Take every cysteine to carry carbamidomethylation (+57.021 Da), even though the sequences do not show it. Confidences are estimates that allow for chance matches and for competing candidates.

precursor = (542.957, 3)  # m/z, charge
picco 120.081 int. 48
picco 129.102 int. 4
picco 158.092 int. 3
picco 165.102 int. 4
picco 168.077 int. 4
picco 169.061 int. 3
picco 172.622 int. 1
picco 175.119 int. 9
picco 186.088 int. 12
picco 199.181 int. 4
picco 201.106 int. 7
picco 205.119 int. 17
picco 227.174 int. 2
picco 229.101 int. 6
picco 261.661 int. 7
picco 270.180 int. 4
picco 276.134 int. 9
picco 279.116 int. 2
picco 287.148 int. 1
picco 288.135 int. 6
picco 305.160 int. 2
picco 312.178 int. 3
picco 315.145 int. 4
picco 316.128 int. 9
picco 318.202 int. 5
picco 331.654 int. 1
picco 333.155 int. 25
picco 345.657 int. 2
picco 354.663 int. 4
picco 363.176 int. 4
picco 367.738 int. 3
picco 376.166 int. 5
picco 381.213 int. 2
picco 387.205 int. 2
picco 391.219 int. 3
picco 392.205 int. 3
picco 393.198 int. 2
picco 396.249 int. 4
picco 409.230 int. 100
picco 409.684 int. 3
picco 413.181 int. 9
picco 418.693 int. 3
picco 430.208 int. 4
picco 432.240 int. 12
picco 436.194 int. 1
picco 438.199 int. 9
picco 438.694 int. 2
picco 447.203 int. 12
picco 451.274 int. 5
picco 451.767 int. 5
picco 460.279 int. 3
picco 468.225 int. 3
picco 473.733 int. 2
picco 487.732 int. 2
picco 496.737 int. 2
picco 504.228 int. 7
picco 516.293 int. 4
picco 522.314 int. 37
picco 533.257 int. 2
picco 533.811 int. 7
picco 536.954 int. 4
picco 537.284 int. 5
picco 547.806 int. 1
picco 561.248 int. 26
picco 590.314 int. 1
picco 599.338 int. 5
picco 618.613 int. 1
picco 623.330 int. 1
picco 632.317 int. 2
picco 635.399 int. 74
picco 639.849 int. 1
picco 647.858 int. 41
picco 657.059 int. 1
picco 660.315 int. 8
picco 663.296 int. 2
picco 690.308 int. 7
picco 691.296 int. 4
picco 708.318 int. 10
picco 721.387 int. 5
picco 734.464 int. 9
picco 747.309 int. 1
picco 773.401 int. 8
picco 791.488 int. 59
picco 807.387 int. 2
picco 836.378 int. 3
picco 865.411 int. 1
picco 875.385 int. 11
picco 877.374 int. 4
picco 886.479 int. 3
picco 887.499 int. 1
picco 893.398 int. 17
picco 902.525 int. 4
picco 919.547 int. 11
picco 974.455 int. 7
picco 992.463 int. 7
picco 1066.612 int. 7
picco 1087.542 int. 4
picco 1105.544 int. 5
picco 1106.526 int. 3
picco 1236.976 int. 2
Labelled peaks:
y(1): 175.119
y(2): 312.178
y(3): 409.230
y(3)++: 205.119
y(4): 522.314
y(4)++: 261.661
y(5): 635.399
y(5)++: 318.202
y(6): 734.464
y(6)++: 367.738
y(7): 791.488
y(7)++: 396.249
y(8): 919.547
y(8)++: 460.279
y(9): 1066.612
y(9)++: 533.811
y(11)++: 647.858
y(11)+++: 432.240
y(12)++: 721.387
b(2): 186.088
b(3): 333.155
b(4): 430.208
b(5): 561.248
b(6): 708.318
b(7): 836.378
b(8): 893.398
b(9): 992.463
b(10): 1105.544
y(3)-H2O: 391.219
y(3)-NH3: 392.205
y(8)-NH3: 902.525
y(8)-NH3++: 451.767
b(2)-H2O: 168.077
b(2)-NH3: 169.061
b(3)-H2O: 315.145
b(3)-NH3: 316.128
b(4)-NH3: 413.181
b(6)-H2O: 690.308
b(6)-NH3: 691.296
b(8)-H2O: 875.385
b(9)-H2O: 974.455
b(10)-H2O: 1087.542
a(2): 158.092
a(3): 305.160
a(5): 533.257
precursor-H2O+++: 536.954
precursor-NH3+++: 537.284
internal-LL-CO: 199.181
internal-PM-CO: 201.106
internal-LL: 227.174
internal-PM: 229.101
internal-GVL: 270.180
internal-FQ: 276.134
internal-MF: 279.116
internal-FPM: 376.166
internal-PMFQ: 504.228
internal-PMFQGV: 660.315
imm(F): 120.081
First choice: QGFPMFQGVLLPHR
Probability correct: 99%
Elemental formula: C76H115N21O17S
Bonds covered: 12 of 13
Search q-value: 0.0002
Precursor neutral mass: 1625.849 Da
Order not shown by the fragments: Q1-G2

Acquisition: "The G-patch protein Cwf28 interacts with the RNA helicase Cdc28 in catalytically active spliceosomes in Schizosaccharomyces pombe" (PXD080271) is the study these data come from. Sample organism: Schizosaccharomyces pombe. Experimental condition: strain: h- cwf28-TAP::KanMX4; genotype: Cwf28 C-terminally TAP-tagged; material: tandem affinity purification eluate from cells; treatment: bait: Cwf28-TAP; medium: YE + 5S, 32 °C; extract: tandem affinity purification, tryptic digest. For digestion, trypsin was used. Instrument: LTQ Orbitrap Elite, HCD.